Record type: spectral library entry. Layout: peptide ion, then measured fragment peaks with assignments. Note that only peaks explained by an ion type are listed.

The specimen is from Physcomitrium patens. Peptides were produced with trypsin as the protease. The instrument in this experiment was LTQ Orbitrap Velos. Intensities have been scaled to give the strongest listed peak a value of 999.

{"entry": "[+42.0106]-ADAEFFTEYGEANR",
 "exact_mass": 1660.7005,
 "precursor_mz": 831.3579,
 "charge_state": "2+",
 "x": [1233.550, 1086.481, 939.413, 1362.591, 709.324, 429.160, 838.364, 300.118, 546.262, 576.228, 316.113, 229.081, 360.197, 272.123, 411.149, 201.086, 175.118],
 "RelativeIntensity": [999, 947, 751, 282, 250, 234, 231, 135, 108, 80, 29, 28, 26, 18, 14, 13, 12],
 "label": ["y10", "y9", "y8", "y11", "y6", "b4", "y7", "b3", "y5", "b5", "internal DAE", "b2", "y3", "a3", "b4-18", "a2", "y1"]}
Confidence in the match: 99%